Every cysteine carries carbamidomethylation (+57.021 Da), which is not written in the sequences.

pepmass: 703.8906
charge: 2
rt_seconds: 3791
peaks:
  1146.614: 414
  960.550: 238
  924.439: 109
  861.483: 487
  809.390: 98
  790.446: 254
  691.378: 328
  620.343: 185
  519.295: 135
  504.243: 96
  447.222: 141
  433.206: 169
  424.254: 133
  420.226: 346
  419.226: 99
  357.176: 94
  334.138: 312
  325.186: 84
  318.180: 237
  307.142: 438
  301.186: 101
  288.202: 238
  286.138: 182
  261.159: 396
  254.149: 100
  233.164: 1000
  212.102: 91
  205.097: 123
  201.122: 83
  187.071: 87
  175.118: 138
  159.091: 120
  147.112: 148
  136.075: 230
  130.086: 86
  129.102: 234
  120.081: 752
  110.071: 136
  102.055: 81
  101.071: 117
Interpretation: IFGEVAVATVICK (confident)
Formula: C64H107N15O18S
Theoretical neutral mass: 1405.7639 Da
Precursor mass error: +1.9 ppm
Share of listed intensity explained: 80%
Bonds covered: 11 of 12
Precursor neutral mass: 1405.767 Da
Order taken from the database: I1-F2
Fragment ions: 102.06: imm. E | 120.08: imm. F | 129.10: y(1)-H2O | 130.09: y(1)-NH3 | 147.11: y(1) | 187.07: internal-GE | 201.12: internal-TV | 205.10: internal-FG | 233.16: a(2) | 261.16: b(2) | 286.14: internal-GEV | 307.14: y(2) | 318.18: b(3) | 334.14: internal-FGE | 357.18: internal-GEVA | 419.23: a(4) | 420.23: y(3) | 433.21: internal-FGEV | 447.22: b(4) | 519.30: y(4) | 620.34: y(5) | 691.38: y(6) | 790.45: y(7) | 861.48: y(8) | 960.55: y(9) | 1146.61: y(11)

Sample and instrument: Organism(s): Homo sapiens. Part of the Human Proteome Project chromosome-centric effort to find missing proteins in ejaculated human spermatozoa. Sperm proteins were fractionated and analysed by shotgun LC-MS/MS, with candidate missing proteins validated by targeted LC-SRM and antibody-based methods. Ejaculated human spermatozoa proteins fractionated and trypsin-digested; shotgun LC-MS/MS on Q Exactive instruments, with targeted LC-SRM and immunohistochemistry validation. Experimental condition: material: ejaculated spermatozoa. The protein sample was treated with trypsin for digestion. Peptide fragmentation: HCD.